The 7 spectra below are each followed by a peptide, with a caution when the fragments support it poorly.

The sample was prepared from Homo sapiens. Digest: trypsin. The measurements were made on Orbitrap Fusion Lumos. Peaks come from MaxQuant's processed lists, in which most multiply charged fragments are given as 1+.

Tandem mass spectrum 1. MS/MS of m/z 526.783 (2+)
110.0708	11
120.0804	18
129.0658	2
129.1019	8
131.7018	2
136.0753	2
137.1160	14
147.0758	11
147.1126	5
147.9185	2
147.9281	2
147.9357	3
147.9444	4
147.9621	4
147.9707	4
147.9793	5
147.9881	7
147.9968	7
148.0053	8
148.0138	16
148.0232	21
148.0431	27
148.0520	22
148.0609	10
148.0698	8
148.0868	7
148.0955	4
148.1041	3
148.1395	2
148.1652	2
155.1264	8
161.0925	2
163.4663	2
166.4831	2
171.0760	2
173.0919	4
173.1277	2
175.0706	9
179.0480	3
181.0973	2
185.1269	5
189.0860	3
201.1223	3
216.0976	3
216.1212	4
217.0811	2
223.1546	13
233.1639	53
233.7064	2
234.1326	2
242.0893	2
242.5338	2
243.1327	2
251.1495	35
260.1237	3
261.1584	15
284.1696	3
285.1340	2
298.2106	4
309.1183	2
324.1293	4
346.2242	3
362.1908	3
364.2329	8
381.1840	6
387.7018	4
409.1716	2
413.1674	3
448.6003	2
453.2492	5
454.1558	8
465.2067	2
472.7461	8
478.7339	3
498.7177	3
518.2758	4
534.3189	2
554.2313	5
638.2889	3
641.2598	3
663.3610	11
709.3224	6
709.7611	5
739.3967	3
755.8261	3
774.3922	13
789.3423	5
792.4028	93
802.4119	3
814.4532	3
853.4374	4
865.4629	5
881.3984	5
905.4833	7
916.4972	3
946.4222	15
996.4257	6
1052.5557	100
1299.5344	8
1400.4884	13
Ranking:
1. FIEENK(+8)EK(+8) [99%]
Elemental formula: C34[13C]12H73N7[15N]4O16; Protein's organism: Homo sapiens
Peak assignments:
| m/z | ion |
|---|---|
| 120.08 | F immonium |
| 137.12 | y(1)-18 |
| 155.13 | y(1) |
| 233.16 | a(2) |
| 261.16 | b(2) |
| 284.17 | y(2) |
| 387.70 | y(6)-18^2+ |
| 453.25 | y(7)^2+ |
| 534.32 | y(4) |
| 663.36 | y(5) |
| 774.39 | y(6)-18 |
| 792.40 | y(6) |
| 905.48 | y(7) |
| 1052.56 | prec |

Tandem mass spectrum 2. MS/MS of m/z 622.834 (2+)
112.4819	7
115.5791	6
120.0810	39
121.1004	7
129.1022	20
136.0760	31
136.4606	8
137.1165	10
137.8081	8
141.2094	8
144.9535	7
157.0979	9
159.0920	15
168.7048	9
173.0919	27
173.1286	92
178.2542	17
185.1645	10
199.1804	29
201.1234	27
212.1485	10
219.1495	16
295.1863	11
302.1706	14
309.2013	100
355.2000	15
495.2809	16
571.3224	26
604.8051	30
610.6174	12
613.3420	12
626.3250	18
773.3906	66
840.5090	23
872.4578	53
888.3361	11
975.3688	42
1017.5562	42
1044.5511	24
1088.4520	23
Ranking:
1. SLTAVFMWPGK(+8) [99%]
Elemental formula: C53[13C]6H89N11[15N]2O14S; Protein's organism: Homo sapiens
Peak assignments:
| m/z | ion |
|---|---|
| 120.08 | F immonium |
| 137.12 | y(1)-18 |
| 159.09 | W immonium |
| 173.09 | int. TA |
| 173.13 | a(2) |
| 201.12 | b(2) |
| 212.15 | y(2) |
| 302.17 | b(3) |
| 309.20 | y(3) |
| 355.20 | b(4)-18 |
| 495.28 | y(4) |
| 626.33 | y(5) |
| 773.39 | y(6) |
| 872.46 | y(7) |
| 1044.55 | y(9) |

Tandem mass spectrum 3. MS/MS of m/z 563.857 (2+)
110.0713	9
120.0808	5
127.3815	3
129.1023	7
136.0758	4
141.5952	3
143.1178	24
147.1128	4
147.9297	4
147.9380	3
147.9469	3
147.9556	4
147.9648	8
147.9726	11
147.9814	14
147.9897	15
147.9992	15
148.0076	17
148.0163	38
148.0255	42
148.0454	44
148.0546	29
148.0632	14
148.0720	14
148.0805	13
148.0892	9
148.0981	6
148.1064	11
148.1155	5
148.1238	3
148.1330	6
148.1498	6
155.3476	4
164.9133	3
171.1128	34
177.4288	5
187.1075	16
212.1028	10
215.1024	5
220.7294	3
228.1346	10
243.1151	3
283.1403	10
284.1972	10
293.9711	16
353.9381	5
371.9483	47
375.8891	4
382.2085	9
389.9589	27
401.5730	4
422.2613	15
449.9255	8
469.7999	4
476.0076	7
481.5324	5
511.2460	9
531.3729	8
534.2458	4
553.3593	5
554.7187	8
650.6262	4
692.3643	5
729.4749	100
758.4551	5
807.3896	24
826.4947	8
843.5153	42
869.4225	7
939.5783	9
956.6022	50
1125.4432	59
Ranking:
1. AVLNPTPIK(+8)R(+10) [45%]
Peak assignments:
| m/z | ion |
|---|---|
| 143.12 | a(2) |
| 171.11 | b(2) |
| 284.20 | b(3) |
| 422.26 | y(7)^2+ |
| 469.80 | y(8)-18^2+ |
| 531.37 | y(4) |
| 729.47 | y(6) |
| 826.49 | y(7)-17 |
| 843.52 | y(7) |
| 939.58 | y(8)-17 |
| 956.60 | y(8) |

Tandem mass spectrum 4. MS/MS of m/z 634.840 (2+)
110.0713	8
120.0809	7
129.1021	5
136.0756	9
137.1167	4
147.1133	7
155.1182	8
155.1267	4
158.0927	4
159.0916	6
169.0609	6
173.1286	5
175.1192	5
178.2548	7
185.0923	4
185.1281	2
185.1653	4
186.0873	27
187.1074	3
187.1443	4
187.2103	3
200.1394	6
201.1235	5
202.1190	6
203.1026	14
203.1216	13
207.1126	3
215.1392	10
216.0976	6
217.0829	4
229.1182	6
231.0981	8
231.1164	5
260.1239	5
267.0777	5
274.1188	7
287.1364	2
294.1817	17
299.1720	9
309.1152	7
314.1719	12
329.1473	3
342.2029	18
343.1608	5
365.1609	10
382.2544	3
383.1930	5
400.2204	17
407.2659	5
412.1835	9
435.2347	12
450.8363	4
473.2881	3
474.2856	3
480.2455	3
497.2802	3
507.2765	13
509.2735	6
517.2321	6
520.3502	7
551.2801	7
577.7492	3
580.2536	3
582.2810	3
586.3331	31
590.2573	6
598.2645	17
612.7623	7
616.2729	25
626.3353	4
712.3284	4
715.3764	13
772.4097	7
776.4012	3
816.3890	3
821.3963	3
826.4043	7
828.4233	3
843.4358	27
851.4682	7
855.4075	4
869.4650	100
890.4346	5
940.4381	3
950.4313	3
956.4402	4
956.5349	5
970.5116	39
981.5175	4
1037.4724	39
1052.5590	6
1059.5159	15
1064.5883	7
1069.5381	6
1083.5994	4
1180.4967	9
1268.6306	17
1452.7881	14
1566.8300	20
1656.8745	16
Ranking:
1. ANITPFGADQVK(+8) [99%]
Elemental formula: C50[13C]6H89N13[15N]2O18; Protein's organism: Homo sapiens
Peak assignments:
| m/z | ion |
|---|---|
| 120.08 | F immonium |
| 137.12 | y(1)-18 |
| 155.13 | y(1) |
| 158.09 | a(2) |
| 169.06 | b(2)-17 |
| 186.09 | b(2) |
| 299.17 | b(3) |
| 343.16 | int. DQV |
| 382.25 | y(3) |
| 383.19 | b(4)-17 |
| 400.22 | b(4) |
| 435.23 | y(8)^2+ |
| 480.25 | b(5)-17 |
| 497.28 | b(5) |
| 616.27 | int. PFGADQ |
| 626.34 | prec-17^2+ |
| 772.41 | b(8) |
| 869.47 | y(8) |
| 970.51 | y(9) |
| 1083.60 | y(10) |

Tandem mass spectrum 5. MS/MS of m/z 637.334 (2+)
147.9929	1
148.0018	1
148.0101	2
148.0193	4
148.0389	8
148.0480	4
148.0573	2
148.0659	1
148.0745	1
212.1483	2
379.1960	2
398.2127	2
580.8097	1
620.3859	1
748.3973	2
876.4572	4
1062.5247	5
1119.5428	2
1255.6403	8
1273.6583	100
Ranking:
1. R(+10)PDQQLQGEGK(+8) [90%]
Elemental formula: C39[13C]12H86N12[15N]6O19; Protein's organism: Homo sapiens
Peak assignments:
| m/z | ion |
|---|---|
| 212.15 | y(2) |
| 379.20 | b(3) |
| 398.21 | y(4) |
| 748.40 | b(6) |
| 876.46 | b(7) |
| 1062.52 | b(9) |
| 1119.54 | b(10) |
| 1273.66 | prec |

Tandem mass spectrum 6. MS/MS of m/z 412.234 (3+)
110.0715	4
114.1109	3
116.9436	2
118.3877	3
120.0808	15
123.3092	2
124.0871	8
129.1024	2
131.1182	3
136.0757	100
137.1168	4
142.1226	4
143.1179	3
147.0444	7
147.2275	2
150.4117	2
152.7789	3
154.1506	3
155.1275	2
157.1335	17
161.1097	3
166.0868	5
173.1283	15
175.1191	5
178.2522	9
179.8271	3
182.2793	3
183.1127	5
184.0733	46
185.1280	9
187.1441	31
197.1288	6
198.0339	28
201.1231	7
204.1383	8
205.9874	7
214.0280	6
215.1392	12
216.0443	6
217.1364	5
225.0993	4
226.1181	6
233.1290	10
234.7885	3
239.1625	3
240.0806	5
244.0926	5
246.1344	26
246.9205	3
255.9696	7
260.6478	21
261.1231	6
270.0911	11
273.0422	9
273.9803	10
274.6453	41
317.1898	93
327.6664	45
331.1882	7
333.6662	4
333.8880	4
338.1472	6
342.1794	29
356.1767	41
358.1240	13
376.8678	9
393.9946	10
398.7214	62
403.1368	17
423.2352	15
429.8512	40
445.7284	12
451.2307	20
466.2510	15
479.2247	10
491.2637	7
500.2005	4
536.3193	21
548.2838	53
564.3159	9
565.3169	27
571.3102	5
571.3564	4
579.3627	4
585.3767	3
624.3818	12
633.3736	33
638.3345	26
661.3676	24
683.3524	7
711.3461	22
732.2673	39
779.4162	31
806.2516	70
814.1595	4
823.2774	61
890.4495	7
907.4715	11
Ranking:
1. ITLQDVVSHSK(+8) [80%]
Peak assignments:
| m/z | ion |
|---|---|
| 110.07 | H immonium |
| 137.12 | y(1)-18 |
| 155.13 | y(1) |
| 187.14 | a(2) |
| 197.13 | b(2)-18 |
| 215.14 | b(2) |
| 445.73 | y(8)-17^2+ |
| 466.25 | y(4) |
| 565.32 | y(5) |
| 571.31 | b(5) |
| 779.42 | y(7) |
| 890.45 | y(8)-17 |
| 907.47 | y(8) |

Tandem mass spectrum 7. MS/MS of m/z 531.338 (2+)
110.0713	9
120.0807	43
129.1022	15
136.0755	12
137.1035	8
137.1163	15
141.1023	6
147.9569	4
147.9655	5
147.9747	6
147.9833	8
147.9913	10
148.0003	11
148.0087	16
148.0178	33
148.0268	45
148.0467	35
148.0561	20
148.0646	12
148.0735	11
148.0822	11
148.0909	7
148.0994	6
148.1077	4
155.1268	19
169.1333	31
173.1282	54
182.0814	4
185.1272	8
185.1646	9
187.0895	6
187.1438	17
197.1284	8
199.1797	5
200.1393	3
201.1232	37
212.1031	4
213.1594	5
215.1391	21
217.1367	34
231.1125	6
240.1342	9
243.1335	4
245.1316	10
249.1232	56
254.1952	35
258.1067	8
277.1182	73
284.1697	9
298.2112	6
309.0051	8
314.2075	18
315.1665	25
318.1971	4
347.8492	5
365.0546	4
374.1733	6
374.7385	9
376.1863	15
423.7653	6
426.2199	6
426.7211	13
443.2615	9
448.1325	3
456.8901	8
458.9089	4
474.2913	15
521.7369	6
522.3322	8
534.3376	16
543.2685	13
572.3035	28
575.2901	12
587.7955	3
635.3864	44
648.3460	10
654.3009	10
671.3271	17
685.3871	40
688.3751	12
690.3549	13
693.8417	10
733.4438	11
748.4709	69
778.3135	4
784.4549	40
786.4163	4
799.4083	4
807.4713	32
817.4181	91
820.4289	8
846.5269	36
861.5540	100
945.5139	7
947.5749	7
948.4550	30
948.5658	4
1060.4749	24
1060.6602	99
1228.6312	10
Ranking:
1. SIILTHVIR(+10) [99%]
Elemental formula: C42[13C]6H86N10[15N]4O12; Protein's organism: Homo sapiens
Peak assignments:
| m/z | ion |
|---|---|
| 110.07 | H immonium |
| 173.13 | a(2) |
| 185.13 | y(1) |
| 201.12 | b(2) |
| 298.21 | y(2) |
| 314.21 | b(3) |
| 318.20 | y(5)^2+ |
| 374.74 | y(6)^2+ |
| 522.33 | prec-18^2+ |
| 534.34 | y(4) |
| 635.39 | y(5) |
| 748.47 | y(6) |
| 861.55 | y(7) |